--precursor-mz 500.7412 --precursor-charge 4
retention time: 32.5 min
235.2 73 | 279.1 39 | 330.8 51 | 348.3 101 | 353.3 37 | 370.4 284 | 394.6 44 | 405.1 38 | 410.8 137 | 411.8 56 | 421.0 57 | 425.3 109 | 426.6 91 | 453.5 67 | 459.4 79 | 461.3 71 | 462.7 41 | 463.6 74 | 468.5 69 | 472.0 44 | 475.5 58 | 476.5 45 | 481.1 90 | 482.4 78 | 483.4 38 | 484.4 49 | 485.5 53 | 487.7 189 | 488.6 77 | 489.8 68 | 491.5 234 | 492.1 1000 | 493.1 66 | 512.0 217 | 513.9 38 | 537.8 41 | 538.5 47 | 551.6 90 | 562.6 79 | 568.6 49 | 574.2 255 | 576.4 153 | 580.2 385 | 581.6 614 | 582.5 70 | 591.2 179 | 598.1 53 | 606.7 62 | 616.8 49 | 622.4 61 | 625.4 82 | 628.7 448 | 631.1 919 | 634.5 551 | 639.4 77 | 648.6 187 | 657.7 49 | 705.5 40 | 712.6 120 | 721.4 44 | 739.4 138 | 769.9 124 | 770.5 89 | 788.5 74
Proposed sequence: VYRDGNDGTPHYSLYSR (very likely)
Mods: none; Formula: C87H126N26O29; Calculated mass: 1998.9184 Da; Error: +8.6 ppm; Explained intensity: 24%; Backbone bonds with an ion: 7 of 16; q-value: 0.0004; Precursor neutral mass: 1998.936 Da; Order not fixed by the main ion series: R3-N6, G8-T9, P10-Y12, S13-L14, Y15-R17
Explained peaks:
235.2 → a2+
410.8 → b7++
425.3 → y3+
512.0 → y8++
574.2 → b5-NH3+ or y15-H2O+++
580.2 → y15+++
591.2 → b5+ or y10++
625.4 → y5+
634.5 → y16+++
648.6 → y11++

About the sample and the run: The sample comes from Magallana gigas. The proteins had been digested by trypsin. MS2 fragmentation method: CID. Low-resolution MS/MS; allow 0.5 m/z on fragment masses.